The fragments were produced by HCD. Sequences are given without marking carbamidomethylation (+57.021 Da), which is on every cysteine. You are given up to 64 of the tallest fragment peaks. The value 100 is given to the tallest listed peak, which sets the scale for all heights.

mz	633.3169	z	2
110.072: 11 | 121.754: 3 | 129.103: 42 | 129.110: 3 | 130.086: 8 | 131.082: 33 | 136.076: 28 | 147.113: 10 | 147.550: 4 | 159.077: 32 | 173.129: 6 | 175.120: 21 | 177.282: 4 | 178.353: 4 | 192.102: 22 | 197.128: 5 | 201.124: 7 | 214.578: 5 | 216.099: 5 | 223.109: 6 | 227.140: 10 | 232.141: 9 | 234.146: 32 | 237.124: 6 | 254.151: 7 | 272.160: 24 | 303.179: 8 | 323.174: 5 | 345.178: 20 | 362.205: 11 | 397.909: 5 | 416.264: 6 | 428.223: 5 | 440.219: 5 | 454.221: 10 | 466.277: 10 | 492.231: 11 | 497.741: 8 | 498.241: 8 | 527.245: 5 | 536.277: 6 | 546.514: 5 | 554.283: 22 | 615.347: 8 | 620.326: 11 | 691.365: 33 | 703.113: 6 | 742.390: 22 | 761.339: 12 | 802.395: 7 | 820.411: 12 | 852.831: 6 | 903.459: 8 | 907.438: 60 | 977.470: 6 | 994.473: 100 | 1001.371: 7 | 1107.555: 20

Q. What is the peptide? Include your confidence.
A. SALSSEAKEESK 99%

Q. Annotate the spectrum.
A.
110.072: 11 ? | 121.754: 3 ? | 129.103: 42 y1-H2O | 129.110: 3 ? | 130.086: 8 y1-NH3 | 131.082: 33 a2 | 136.076: 28 ? | 147.113: 10 y1 | 147.550: 4 ? | 159.077: 32 b2 | 173.129: 6 int LS-CO | 175.120: 21 ? | 177.282: 4 ? | 178.353: 4 ? | 192.102: 22 ? | 197.128: 5 ? | 201.124: 7 int LS | 214.578: 5 ? | 216.099: 5 ? | 223.109: 6 ? | 227.140: 10 ? | 232.141: 9 ? | 234.146: 32 y2 | 237.124: 6 ? | 254.151: 7 b3-H2O | 272.160: 24 b3 | 303.179: 8 ? | 323.174: 5 ? | 345.178: 20 y3-H2O | 362.205: 11 ? | 397.909: 5 ? | 416.264: 6 ? | 428.223: 5 ? | 440.219: 5 ? | 454.221: 10 y8++ | 466.277: 10 ? | 492.231: 11 y4 | 497.741: 8 y9++ | 498.241: 8 y9++ 13C | 527.245: 5 ? | 536.277: 6 ? | 546.514: 5 ? | 554.283: 22 y10++ | 615.347: 8 ? | 620.326: 11 y5 | 691.365: 33 y6 | 703.113: 6 ? | 742.390: 22 ? | 761.339: 12 ? | 802.395: 7 y7-H2O | 820.411: 12 y7 | 852.831: 6 ? | 903.459: 8 ? | 907.438: 60 y8 | 977.470: 6 ? | 994.473: 100 y9 | 1001.371: 7 ? | 1107.555: 20 y10

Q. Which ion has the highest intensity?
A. m/z 994.473, ion y9, the last 9 residues (SSEAKEESK), charge 1+.